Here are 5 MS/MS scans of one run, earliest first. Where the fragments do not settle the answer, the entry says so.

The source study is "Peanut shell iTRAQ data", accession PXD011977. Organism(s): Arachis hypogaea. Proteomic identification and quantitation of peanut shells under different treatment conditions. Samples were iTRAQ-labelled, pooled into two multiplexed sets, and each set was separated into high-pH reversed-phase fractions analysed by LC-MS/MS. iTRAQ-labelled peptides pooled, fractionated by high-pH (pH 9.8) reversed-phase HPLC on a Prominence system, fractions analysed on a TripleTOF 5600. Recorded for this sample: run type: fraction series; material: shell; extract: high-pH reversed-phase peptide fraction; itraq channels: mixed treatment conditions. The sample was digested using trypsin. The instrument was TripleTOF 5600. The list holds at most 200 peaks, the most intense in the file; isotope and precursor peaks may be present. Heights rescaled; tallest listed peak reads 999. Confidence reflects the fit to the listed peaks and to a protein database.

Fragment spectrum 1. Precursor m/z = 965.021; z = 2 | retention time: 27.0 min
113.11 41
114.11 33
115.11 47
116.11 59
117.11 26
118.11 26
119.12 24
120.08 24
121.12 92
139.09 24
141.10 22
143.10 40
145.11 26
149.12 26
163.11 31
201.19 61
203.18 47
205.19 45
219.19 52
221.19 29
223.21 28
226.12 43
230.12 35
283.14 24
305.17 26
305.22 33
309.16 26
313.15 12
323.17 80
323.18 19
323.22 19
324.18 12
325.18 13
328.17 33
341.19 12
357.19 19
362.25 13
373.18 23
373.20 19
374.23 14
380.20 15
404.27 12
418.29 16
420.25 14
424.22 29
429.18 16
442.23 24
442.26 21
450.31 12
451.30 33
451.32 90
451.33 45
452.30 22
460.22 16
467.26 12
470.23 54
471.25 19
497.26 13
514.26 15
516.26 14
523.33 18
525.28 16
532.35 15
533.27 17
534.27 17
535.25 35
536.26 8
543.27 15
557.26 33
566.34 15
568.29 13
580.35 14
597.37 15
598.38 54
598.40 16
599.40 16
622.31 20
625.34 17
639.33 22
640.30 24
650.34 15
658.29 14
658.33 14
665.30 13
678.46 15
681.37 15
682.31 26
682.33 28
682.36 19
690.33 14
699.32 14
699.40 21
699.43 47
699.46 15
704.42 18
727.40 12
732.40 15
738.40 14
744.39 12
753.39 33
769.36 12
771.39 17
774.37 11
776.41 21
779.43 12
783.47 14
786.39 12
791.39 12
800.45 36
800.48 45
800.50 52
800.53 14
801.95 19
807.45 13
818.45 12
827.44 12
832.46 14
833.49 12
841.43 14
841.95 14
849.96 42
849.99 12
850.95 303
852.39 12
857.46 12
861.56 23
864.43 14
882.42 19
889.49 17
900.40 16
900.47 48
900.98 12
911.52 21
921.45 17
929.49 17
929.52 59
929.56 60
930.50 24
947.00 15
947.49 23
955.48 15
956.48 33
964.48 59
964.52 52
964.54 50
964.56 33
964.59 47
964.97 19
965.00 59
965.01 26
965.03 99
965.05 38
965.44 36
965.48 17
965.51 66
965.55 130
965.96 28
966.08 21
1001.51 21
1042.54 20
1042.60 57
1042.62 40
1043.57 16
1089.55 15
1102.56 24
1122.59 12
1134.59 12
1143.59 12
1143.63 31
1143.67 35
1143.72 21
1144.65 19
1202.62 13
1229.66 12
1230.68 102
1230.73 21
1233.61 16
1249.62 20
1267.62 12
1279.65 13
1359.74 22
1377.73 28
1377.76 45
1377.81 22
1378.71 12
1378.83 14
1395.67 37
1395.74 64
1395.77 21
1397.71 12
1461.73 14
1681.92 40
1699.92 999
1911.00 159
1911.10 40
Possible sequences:
1) QTPPQFSTIETTFK(itraq8), probability 99%
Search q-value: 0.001; Protein match: Agglutinin (Ahy_B09g099017, A0A444XSM6); Location: 91-104; Taxon: Arachis hypogaea; Precursor neutral mass: 1928.027 Da
Assigned peaks: y12+ = 1699.92; y8+ = 1230.68; y1+ = 451.32; internal PPQ = 323.17; tag reporter = 116.11; y5+ = 929.52; y6+ = 1042.60; y2+ = 598.38; tag reporter = 115.11; y3+ = 699.43; y9+ = 1377.76; y4+ = 800.48; tag reporter = 113.11; y12-H2O+ = 1681.92; y7+ = 1143.67; b2+ = 230.12; b5-NH3+ = 535.25; tag reporter = 114.11; b4+ = 424.22; tag reporter = 117.11; precursor++ = 965.01; tag reporter = 118.11; b6-NH3+ = 682.31; tag reporter = 119.12; internal PQF = 373.18; y9-H2O+ = 1359.74; y5-H2O+ = 911.52; y11++ = 801.95; internal PQFS = 460.22; y4-NH3+ = 783.47; y12-NH3++ = 841.95; b7+ = 786.39; b7-NH3+ = 769.36; b5-NH3+ 13C = 536.26

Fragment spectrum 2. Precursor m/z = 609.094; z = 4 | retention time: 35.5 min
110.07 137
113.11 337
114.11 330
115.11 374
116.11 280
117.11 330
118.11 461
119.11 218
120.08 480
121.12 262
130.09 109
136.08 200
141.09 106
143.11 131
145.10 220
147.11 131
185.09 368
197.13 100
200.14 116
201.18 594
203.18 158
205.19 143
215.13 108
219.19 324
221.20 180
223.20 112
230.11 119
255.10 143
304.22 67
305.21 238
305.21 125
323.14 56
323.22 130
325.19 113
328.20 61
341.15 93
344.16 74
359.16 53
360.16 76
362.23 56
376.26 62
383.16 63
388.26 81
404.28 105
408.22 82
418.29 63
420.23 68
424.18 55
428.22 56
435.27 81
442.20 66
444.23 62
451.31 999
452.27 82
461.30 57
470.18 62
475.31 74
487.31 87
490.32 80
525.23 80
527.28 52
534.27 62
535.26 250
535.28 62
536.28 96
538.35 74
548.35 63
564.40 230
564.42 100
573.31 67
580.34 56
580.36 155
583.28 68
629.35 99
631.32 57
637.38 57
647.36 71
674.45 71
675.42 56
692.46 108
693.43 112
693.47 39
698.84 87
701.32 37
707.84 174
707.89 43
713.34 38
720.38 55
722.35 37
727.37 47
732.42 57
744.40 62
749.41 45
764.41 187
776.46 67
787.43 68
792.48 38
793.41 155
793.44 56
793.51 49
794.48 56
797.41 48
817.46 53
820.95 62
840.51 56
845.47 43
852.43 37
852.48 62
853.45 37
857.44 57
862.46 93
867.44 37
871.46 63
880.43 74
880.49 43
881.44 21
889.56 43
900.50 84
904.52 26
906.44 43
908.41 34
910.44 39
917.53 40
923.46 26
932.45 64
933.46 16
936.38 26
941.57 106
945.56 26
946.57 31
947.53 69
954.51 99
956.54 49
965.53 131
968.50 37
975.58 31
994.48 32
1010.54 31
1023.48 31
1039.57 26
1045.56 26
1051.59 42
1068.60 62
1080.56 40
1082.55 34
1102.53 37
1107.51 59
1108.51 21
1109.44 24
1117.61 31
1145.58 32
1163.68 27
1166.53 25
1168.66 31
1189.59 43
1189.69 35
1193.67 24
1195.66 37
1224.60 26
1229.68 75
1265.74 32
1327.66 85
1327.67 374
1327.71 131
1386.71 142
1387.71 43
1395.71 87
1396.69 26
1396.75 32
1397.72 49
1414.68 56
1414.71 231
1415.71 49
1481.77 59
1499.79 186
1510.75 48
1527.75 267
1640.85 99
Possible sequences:
1) (itraq8)-DDLRLPTDD(-h2o)SLLTQIK(itraq8), probability 30%
2) (itraq8)-DDLRLPTD(-h2o)DSLLTQIK(itraq8), probability 30%
3) (itraq8)-DDLRLPT(-h2o)DDSLLTQIK(itraq8), probability 20%
4) (itraq8)-DDLRLPTDDSLLT(-h2o)QIK(itraq8), probability 5%
Protein match: Eukaryotic translation initiation factor 5A (IF5A, J7LMM2); Location: 113-128; Taxon: Arachis hypogaea; Precursor neutral mass: 2432.347 Da
Assigned peaks for the leading candidate: y1+ = 451.31; tag reporter = 118.11; tag reporter = 115.11; b9+ = 1327.67; tag reporter = 113.11; tag reporter = 114.11; tag reporter = 117.11; tag reporter = 116.11; b11+ = 1527.75; tag reporter = 121.12; b2+ = 535.26; intact tag = 305.21; b10+ = 1414.71; y2+ = 564.40; tag reporter = 119.11; b11++ = 764.41; y11-NH3+ = 1499.79; a10+ = 1386.71; y3+ = 692.46; y14-NH3++ = 941.57; b12+ = 1640.85; b13-H2O++ = 862.46; b10-H2O++ = 698.84; b5-NH3+ = 900.50; y4-H2O++ = 388.26; b1+ = 420.23; b4-NH3+ = 787.43; y4-NH3+ = 776.46; b13++ = 871.46; b12++ = 820.95; y3-NH3+ = 675.42; y4+ = 793.51; b10+ 13C = 1415.71; b11-NH3+ = 1510.75; y5-NH3+ = 889.56; a10+ 13C = 1387.71; b5+ = 917.53; y3+ 13C = 693.47; b10-H2O+ = 1396.69

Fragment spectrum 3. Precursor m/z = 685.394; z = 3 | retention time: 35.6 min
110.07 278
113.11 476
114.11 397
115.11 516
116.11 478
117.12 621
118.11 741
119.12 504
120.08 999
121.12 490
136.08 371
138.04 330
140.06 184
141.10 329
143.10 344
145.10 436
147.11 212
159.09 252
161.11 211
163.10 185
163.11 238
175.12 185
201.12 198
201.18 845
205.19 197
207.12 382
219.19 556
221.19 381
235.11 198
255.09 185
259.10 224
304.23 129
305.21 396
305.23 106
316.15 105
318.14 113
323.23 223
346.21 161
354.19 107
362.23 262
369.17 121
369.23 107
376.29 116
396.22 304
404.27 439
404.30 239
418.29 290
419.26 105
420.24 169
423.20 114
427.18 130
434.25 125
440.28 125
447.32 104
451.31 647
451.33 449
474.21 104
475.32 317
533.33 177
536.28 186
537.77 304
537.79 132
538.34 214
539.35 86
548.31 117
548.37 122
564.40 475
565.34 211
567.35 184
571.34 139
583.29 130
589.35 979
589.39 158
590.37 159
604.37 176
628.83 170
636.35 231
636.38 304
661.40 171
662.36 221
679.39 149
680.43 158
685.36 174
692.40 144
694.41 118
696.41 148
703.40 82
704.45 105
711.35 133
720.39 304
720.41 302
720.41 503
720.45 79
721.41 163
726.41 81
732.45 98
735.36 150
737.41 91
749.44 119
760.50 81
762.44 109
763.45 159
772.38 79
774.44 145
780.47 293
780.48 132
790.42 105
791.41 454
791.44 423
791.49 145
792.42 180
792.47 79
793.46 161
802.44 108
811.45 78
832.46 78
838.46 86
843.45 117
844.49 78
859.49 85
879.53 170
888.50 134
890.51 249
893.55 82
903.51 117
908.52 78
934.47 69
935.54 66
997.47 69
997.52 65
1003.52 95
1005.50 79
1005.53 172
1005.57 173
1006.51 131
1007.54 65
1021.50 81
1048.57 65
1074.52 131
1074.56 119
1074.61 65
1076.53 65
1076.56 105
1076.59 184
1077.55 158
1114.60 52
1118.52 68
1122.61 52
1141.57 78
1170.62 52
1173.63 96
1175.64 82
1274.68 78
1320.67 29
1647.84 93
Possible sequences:
1) (itraq8)-GINMAVDAVVTN(deam)LK(itraq8), probability 95%
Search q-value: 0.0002; Precursor neutral mass: 2053.160 Da
Assigned peaks: b3+ = 589.35; tag reporter = 118.11; y1+ = 451.31; tag reporter = 117.12; tag reporter = 115.11; tag reporter = 119.12; tag reporter = 116.11; tag reporter = 113.11; y2+ = 564.40; b5+ = 791.44; tag reporter = 114.11; intact tag = 305.21; b2+ = 475.32; b4+ = 720.41; b1+ = 362.23; b6+ = 890.51; b7+ = 1005.53; y5+ = 879.53; b4+ 13C = 721.41; y4-NH3+ = 763.45; precursor-H2O+++ = 679.39; b3-H2O+ = 571.34; y4+ = 780.48; y5++ = 440.28; y12++ = 790.42; b8+ = 1076.56; a2+ = 447.32; y13-NH3++ = 838.46; b9+ = 1175.64

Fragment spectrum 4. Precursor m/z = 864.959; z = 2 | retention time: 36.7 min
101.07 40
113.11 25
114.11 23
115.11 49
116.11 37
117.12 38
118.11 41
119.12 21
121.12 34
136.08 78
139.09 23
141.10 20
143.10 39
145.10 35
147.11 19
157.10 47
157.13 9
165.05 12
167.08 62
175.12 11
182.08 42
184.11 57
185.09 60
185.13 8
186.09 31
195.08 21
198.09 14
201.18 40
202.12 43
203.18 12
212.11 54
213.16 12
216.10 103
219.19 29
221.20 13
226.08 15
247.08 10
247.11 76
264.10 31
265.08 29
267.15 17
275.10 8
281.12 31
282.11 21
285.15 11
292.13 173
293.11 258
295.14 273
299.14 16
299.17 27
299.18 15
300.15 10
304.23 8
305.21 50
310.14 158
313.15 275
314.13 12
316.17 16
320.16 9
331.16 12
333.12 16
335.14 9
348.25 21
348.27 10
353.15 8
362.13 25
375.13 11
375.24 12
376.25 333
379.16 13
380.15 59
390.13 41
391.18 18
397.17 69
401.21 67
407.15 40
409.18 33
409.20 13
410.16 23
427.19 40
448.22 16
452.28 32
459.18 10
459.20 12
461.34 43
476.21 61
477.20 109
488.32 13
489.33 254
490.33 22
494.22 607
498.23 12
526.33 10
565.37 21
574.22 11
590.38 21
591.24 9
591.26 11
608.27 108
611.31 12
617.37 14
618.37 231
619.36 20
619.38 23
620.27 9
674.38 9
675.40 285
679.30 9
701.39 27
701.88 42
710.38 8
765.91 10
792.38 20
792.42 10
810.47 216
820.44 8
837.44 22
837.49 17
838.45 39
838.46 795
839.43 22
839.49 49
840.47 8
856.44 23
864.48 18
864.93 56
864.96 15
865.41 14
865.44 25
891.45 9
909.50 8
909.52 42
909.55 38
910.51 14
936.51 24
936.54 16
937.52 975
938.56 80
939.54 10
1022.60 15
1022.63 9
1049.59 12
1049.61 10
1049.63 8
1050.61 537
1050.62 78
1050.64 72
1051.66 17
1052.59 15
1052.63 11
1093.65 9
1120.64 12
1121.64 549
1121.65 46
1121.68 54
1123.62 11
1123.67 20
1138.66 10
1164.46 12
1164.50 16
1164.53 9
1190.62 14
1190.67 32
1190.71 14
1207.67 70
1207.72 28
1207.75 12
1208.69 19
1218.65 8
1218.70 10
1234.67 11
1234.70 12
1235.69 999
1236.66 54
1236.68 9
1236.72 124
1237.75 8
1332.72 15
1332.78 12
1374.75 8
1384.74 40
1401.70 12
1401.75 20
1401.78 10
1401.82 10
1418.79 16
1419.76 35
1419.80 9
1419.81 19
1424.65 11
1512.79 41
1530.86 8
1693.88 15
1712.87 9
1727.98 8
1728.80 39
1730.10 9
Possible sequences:
1) (itraq8)-AIEGYVLANPSQY, probability 75%
Precursor neutral mass: 1727.903 Da
Assigned peaks: b9+ = 1235.69; b6+ = 937.52; b5+ = 838.46; y4+ = 494.22; b1+ = 376.25; b4+ = 675.40; internal PSQ = 313.15; internal PSQ-H2O = 295.14; y2-NH3+ = 293.11; b2+ = 489.33; b3+ = 618.37; a5+ = 810.47; y2-H2O+ = 292.13; y2+ = 310.14; y4-NH3+ = 477.20; y5+ = 608.27; internal SQ = 216.10; Y immonium = 136.08; b7+ = 1050.62; y3+ = 397.17; internal PS-H2O = 167.08; y4-H2O+ = 476.21; internal PS = 185.09; y3-NH3+ = 380.15; intact tag = 305.21; tag reporter = 115.11; internal PS-CO = 157.10; b8+ = 1121.65; a2+ = 461.34; y1+ = 182.08; tag reporter = 118.11; internal NPSQ = 427.19; Q immonium = 101.07; tag reporter = 117.12; tag reporter = 116.11; b11+ = 1419.76; tag reporter = 121.12; internal AN = 186.09; internal NPS-H2O = 281.12; internal LAN = 299.17; tag reporter = 113.11; tag reporter = 114.11; precursor-NH3++ = 856.44; a3+ = 590.38; tag reporter = 119.12; a1+ = 348.25; b11-H2O+ = 1401.75; y7+ = 792.38; internal NPS = 299.14; precursor++ = 864.96; b10+ = 1332.72; y3-H2O+ = 379.16; internal VL = 213.16; y5-NH3+ = 591.24; internal GYV = 320.16; y6+ = 679.30; y8+ = 891.45; internal LA-CO = 157.13; a8+ = 1093.65; b5-H2O+ = 820.44; b9-NH3+ = 1218.65; internal LA = 185.13

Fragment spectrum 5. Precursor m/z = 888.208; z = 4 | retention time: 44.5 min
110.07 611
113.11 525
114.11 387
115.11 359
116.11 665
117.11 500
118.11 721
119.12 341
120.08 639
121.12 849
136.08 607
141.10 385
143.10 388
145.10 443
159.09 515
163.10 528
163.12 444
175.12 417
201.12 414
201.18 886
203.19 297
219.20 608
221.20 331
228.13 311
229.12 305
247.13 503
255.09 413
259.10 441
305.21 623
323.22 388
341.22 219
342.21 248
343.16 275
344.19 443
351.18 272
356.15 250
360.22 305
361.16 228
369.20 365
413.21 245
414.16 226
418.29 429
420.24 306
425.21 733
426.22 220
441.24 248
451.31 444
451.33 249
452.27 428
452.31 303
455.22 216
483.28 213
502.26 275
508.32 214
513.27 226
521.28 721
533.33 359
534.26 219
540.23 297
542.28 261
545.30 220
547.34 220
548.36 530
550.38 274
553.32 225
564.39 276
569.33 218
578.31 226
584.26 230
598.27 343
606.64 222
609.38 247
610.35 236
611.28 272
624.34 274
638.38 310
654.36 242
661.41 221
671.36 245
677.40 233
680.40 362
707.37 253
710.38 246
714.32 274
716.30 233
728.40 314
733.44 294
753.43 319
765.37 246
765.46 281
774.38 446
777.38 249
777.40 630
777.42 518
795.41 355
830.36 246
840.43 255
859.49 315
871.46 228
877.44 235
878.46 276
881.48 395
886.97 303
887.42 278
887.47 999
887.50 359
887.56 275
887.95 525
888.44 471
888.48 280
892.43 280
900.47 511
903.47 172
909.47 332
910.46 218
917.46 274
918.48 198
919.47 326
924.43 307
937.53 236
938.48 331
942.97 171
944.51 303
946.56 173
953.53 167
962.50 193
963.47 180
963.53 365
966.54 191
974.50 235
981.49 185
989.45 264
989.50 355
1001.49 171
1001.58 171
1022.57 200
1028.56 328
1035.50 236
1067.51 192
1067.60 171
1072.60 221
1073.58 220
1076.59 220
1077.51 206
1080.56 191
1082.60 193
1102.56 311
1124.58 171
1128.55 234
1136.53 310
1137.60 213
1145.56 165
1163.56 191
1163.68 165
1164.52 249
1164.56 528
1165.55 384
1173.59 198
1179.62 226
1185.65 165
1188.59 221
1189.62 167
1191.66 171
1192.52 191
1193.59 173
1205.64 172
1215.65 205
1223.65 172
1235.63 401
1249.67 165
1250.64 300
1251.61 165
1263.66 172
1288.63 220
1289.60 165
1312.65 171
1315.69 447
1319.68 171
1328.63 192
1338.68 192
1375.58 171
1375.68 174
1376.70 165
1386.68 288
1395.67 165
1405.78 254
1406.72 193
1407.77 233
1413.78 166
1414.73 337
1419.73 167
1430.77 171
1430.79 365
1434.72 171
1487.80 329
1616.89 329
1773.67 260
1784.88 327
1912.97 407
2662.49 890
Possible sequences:
1) (itraq8)-TDSRPSIANLAGENSIIDNLPEEVVAN(deam)SYR, probability 70%
Precursor neutral mass: 3548.803 Da
Assigned peaks: tag reporter = 121.12; y3+ = 425.21; tag reporter = 118.11; b2+ = 521.28; tag reporter = 116.11; intact tag = 305.21; Y immonium = 136.08; y10+ = 1164.56; tag reporter = 113.11; b15-H2O++ = 900.47; tag reporter = 117.11; y1+ = 175.12; b16-H2O+ = 1912.97; tag reporter = 114.11; b11+ = 1430.79; tag reporter = 115.11; tag reporter = 119.12; b15++ = 909.47; b12+ = 1487.80; y4+ = 540.23; y5+ = 611.28; b19-NH3++ = 1128.55; y9++ = 534.26; y16++ = 910.46; b17++ = 1022.57; y9+ = 1067.51; y27+++ = 981.49; b11-NH3+ = 1413.78